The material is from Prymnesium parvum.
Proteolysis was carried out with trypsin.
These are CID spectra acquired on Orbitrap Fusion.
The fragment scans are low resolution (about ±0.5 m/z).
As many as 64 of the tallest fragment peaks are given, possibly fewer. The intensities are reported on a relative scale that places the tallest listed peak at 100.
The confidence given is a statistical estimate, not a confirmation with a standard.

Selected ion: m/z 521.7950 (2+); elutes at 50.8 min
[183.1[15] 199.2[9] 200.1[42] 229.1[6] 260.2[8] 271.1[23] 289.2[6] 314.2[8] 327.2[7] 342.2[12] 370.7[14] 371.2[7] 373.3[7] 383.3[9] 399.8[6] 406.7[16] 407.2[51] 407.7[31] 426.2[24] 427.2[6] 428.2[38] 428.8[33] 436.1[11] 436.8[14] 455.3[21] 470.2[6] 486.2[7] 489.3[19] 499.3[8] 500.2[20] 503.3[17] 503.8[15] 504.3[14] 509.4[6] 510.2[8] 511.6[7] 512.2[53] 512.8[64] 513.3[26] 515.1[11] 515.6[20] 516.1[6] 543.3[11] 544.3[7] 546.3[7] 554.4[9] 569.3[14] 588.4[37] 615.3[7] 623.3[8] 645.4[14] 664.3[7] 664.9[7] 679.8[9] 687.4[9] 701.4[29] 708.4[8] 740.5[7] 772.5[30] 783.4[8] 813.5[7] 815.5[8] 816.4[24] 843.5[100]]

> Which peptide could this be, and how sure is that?
AQAALVNDLK
Certainty: 99%

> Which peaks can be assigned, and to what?
183.1 b2-NH3
200.1 b2
260.2 y2
271.1 b3
314.2 a4
342.2 b4
455.3 b5
486.2 y9++
489.3 y4
512.8 p-H2O++
554.4 b6
588.4 y5
701.4 y6
772.5 y7
783.4 b8
843.5 y8

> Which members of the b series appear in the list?
b2, b3, b4, b5, b6 and b8.

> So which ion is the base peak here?
The ion y8 accounts for m/z 843.5: the last 8 residues (AALVNDLK), charge 1+.